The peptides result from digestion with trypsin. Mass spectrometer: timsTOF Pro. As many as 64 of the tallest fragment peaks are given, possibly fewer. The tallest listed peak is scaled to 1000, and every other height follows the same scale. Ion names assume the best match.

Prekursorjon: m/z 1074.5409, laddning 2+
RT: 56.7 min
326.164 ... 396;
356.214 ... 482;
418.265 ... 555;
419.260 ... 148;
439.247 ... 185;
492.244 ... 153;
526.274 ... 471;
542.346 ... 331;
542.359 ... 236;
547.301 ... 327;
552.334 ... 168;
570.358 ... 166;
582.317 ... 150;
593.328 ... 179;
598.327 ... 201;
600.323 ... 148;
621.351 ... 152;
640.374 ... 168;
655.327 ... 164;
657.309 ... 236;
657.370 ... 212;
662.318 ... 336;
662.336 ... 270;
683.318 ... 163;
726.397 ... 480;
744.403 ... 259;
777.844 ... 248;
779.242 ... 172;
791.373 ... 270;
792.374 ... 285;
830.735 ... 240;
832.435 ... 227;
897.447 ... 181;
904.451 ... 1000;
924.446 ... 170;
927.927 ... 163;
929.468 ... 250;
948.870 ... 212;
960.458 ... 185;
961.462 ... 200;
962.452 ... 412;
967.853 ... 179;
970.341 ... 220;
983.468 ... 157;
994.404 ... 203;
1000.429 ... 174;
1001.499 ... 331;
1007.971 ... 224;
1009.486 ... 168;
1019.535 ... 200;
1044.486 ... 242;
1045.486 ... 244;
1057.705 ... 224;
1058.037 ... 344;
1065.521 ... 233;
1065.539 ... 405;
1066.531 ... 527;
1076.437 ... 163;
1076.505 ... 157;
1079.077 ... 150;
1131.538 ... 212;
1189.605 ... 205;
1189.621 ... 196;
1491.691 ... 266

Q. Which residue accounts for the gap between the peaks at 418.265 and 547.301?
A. Difference 129.036, in line with glutamate (E) (residue mass 129.043).

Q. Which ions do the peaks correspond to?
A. {"904.451": "y(8)", "418.265": "y(4)", "356.214": "b(3)", "726.397": "b(7)-H2O", "1065.539": "precursor-H2O++", "542.346": "a(5)", "547.301": "y(5)", "662.336": "y(6)", "791.373": "y(7)", "1491.691": "y(14)", "744.403": "b(7)", "657.370": "b(6)", "1131.538": "b(11)", "961.462": "y(18)++", "439.247": "b(4)-H2O", "552.334": "b(5)-H2O", "1009.486": "y(19)-NH3++", "570.358": "b(5)"}

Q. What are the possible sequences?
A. ILETLSSSEGNILEDESAIK 99%

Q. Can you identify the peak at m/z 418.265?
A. m/z 418.265 is identified as y(4), representing the last 4 residues (SAIK), charge 1+.